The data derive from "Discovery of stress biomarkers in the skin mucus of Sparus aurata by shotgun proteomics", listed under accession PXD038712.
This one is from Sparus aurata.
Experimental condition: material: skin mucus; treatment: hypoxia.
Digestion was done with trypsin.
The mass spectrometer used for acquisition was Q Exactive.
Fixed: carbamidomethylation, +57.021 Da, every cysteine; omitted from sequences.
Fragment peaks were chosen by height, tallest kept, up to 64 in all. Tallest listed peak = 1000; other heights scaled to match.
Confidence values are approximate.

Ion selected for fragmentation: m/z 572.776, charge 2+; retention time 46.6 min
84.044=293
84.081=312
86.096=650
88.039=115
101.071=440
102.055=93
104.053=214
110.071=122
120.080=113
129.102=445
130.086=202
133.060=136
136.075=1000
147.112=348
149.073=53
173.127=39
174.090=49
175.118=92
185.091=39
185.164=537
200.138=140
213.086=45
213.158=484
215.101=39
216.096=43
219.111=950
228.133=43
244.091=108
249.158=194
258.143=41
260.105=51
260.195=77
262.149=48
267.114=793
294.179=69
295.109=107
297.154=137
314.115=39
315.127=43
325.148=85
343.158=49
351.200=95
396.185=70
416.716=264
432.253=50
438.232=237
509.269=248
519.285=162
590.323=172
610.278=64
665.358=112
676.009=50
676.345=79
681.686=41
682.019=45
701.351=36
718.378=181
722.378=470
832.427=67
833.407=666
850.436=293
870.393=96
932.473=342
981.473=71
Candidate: YMQGGVASGFK (0.99)
Bond coverage: 9 of 10 | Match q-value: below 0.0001 | Species: Sparus aurata | Precursor neutral mass: 1143.537 Da
Ion assignments: 136.075 (Y immonium), 267.114 (a2), 833.407 (y9-NH3), 722.378 (y8), 129.102 (y1-H2O), 101.071 (Q immonium), 147.112 (y1), 84.081 (K-NH3 immonium), 850.436 (y9), 84.044 (Q-NH3 immonium), 416.716 (y9-H2O++), 509.269 (y5), 438.232 (y4), 104.053 (M immonium), 130.086 (y1-NH3), 590.323 (y6-H2O), 120.080 (F immonium), 665.358 (y7), 295.109 (b2), 351.200 (y3), 981.473 (y10), 294.179 (y2), 832.427 (y9-H2O), 260.105 (int MQ), 216.096 (int ASG), 228.133 (int GVA), 258.143 (int VAS)